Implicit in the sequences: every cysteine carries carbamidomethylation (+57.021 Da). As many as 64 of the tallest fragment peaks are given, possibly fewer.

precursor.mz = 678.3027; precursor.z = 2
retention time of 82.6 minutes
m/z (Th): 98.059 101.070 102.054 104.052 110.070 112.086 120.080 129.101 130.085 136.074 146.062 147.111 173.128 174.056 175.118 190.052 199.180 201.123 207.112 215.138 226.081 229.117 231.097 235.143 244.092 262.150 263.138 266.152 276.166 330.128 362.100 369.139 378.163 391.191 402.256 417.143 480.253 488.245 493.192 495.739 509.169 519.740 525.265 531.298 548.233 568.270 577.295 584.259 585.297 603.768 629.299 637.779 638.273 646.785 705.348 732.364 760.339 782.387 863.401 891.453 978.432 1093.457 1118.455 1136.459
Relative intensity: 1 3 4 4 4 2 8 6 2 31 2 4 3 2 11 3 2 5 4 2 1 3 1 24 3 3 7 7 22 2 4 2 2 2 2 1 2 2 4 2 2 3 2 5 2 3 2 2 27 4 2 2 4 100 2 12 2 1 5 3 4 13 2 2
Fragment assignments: 104.052: imm M, 112.086: imm R-NH3, 120.080: imm F, 136.074: imm Y, 175.118: y1, 235.143: a2, 263.138: b2, 276.166: y2, 330.128: int(VDD), 362.100: int(DDM), 378.163: b3, 391.191: y3, 488.245: y4, 493.192: b4, 509.169: int(DDMF), 568.270: y5-NH3, 585.297: y5, 732.364: y6, 863.401: y7, 978.432: y8, 1093.457: y9
Rank 1: YVDDMFPPDTR (almost certain)
Molecular formula: C60H86N14O20S
Monoisotopic mass: 1354.5864 Da
Precursor mass error: +3.3 ppm
Share of listed intensity explained: 47%
From protein: Zgc:136872 (LOC115565930, A0A671WMB8)
Species: Sparus aurata

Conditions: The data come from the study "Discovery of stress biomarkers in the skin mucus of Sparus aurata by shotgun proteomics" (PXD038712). The specimen is from Sparus aurata. Conditions of this sample: material: skin mucus; treatment: hypoxia. Proteins were digested with trypsin. Which instrument? Q Exactive.